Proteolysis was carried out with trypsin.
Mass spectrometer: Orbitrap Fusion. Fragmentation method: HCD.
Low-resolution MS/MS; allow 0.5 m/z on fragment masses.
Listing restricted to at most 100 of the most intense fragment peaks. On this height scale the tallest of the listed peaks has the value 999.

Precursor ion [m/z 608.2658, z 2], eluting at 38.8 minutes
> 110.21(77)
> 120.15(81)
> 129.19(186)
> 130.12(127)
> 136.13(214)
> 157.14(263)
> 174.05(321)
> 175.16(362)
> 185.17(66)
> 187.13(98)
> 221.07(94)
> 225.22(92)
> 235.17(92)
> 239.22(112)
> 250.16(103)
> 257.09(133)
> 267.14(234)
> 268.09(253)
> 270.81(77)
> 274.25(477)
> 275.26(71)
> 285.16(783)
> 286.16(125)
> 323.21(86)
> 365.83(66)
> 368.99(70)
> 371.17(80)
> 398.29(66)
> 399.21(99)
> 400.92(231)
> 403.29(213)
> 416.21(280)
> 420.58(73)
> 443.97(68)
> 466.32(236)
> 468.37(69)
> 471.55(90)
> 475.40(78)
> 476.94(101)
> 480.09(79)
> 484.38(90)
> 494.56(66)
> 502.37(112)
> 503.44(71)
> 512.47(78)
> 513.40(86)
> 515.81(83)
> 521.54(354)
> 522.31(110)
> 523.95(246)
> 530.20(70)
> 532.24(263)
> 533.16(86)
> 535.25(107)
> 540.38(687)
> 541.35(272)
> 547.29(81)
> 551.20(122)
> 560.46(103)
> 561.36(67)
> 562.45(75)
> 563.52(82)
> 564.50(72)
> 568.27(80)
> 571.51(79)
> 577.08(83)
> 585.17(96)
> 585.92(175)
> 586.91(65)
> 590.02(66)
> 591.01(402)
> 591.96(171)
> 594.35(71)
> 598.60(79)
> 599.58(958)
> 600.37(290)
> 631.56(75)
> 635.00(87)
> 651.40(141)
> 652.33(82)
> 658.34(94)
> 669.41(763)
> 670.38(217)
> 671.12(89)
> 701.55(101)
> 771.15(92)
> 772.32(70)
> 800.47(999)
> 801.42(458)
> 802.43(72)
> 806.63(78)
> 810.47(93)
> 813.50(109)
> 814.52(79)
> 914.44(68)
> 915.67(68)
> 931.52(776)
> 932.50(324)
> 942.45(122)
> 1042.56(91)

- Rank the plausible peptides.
  * [Formyl]-QQMMEHEVR: 0.90

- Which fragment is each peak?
  imm. H 110.21, a1 129.19, b1 157.14, y1 175.16, b2-H2O 267.14, b2-NH3 268.09, y4^2 270.81, y2 274.25, b2 285.16, b3-H2O 398.29, b3-NH3 399.21, y6^2 400.92, y3 403.29, b3 416.21, y7^2 466.32, b8^2 or y8-H2O^2 521.54, b4-NH3 530.20, y4 540.38, y4 isotope 541.35, b4 547.29, precursor-H2O^2 599.58, y5-H2O 651.40, b5-H2O 658.34, y5 669.41, y5 isotope 670.38, y6 800.47, y6 isotope 801.42, b6 813.50, y7 931.52, y7 isotope 932.50, b7 942.45, y8-NH3 1042.56

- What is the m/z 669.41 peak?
  The identity of the m/z 669.41 peak is y5: the last 5 residues (EHEVR), charge 1+.

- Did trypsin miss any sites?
  There are none.

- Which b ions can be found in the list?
  b1, b2, b3, b4, b6 and b7.

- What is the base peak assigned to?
  For m/z 800.47, the assignment is y6: the last 6 residues (MEHEVR), charge 1+.